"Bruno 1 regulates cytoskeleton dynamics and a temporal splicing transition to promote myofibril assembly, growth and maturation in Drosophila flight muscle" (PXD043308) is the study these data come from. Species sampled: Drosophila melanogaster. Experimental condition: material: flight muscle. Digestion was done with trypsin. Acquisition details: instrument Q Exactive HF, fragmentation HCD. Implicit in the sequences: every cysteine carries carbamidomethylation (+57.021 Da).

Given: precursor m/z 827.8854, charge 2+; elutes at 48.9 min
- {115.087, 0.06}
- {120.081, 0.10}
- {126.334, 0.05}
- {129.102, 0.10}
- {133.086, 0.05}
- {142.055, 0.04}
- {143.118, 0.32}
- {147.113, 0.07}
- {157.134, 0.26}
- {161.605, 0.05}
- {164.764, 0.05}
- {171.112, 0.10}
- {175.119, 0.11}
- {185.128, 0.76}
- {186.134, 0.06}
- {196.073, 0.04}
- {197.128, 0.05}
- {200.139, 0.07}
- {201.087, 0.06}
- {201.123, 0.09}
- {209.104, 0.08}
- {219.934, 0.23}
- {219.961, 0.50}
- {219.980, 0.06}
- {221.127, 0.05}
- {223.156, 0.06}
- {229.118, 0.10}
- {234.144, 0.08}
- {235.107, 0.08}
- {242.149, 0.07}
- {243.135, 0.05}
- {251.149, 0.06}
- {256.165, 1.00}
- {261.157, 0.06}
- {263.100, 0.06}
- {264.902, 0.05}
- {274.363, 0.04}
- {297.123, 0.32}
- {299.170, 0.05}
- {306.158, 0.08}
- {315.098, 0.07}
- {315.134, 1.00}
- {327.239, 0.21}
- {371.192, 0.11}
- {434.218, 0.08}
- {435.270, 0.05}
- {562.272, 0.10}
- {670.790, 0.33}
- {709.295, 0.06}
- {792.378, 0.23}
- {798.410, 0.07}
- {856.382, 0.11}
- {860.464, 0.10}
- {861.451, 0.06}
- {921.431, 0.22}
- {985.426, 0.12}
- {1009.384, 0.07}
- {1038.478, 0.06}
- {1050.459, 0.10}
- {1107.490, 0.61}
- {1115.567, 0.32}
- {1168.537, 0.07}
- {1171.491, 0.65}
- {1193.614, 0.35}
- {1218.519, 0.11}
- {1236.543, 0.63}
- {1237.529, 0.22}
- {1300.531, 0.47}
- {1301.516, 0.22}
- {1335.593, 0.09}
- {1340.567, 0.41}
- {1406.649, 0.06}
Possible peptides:
- IAAVEGEEFM(+15.99)QQMR (confident, 99%)
Modified residues: oxidation on M10; Formula: C69H111N19O24S2; Precursor mass error: +4.3 ppm; Explained intensity: 39%; Backbone bonds with an ion: 10 of 13; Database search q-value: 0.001; Protein's organism: Drosophila melanogaster; Residues whose order the peaks leave open: I1-A2, G6-E7, F9-M10
Identified fragments:
175.119: y1
306.158: y2
434.218: y3
562.272: y4
856.382: y6
985.426: y7
1171.491: y9
1300.531: y10
185.128: b2
256.165: b3
792.378: y6-CH4SO
1107.490: y9-CH4SO
1335.593: y11-CH4SO
157.134: a2
242.149: int AAV
371.192: int AAVE
120.081: F immonium
186.134: b2 M+1